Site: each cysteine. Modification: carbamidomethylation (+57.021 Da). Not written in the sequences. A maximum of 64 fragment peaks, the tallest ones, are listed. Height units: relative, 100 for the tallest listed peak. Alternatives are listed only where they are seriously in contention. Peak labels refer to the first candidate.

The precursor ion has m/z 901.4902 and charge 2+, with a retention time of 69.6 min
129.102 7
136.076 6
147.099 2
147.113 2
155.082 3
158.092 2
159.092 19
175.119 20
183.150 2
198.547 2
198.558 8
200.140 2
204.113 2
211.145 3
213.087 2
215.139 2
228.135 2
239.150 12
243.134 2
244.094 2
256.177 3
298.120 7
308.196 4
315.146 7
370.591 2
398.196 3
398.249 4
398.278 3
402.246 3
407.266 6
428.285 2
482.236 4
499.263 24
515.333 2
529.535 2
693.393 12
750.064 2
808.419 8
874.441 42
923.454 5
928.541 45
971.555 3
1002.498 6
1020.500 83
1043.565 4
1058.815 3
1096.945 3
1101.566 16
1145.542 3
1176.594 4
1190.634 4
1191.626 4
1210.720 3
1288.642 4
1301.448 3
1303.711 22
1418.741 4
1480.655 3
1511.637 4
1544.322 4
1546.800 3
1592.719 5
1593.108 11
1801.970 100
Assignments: [(175.119, "y1"), (402.246, "y3"), (515.333, "y4"), (928.541, "y7"), (1043.565, "y8"), (1190.634, "y9"), (1303.711, "y10"), (1418.741, "y11"), (1546.800, "y12"), (256.177, "b2"), (499.263, "b4"), (874.441, "b7"), (1002.498, "b8"), (1101.566, "b9"), (158.092, "y1-17"), (239.150, "b2-17"), (482.236, "b4-17"), (1801.970, "p"), (159.092, "Imm-W")]
Proposed peptides:
* VRQDLFDQVWINLR - 99%
PTMs: none; Calculated monoisotopic mass: 1800.9635 Da; Mass error: +1.3 ppm; Explained intensity: 57%; Residues the ladder does not order: V1-R2, N12-L13

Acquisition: The origin of the sample is Schistosoma mansoni. Sample details: material: esophageal fragment; time: adult, 45 days after mouse infection. Enzymatic digestion was performed using trypsin.